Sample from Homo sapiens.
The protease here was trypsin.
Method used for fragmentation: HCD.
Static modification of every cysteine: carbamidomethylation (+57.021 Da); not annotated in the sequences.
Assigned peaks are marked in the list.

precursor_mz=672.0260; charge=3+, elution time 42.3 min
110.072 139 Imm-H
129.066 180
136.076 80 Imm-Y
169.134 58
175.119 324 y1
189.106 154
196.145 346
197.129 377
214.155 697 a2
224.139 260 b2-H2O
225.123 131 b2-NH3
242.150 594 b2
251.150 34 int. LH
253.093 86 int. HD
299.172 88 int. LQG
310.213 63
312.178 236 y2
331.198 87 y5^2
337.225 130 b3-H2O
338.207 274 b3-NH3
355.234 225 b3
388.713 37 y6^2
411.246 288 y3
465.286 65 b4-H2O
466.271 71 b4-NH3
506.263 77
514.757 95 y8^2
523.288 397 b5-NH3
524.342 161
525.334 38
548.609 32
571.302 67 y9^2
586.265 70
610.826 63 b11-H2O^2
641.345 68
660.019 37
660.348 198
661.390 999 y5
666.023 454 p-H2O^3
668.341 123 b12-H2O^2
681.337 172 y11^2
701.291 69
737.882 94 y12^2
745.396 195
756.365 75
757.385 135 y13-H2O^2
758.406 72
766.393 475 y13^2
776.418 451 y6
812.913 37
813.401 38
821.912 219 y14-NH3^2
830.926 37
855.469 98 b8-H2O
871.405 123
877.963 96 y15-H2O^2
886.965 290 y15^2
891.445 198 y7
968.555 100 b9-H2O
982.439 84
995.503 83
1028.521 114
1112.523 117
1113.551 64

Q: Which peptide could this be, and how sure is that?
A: QILQGLGYLHDN(deam)HIVHR, near certain

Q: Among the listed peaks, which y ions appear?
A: y1, y2, y3, y5, y6, y7, y8, y9, y11, y12, y13 and y15.

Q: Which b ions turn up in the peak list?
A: b2 and b3.

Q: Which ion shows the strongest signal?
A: m/z 661.390, ion y5, the last 5 residues (HIVHR), charge 1+.

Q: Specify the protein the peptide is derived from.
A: Mitogen-activated protein kinase kinase kinase 6 (MAP3K6, O95382), residues 754 to 770.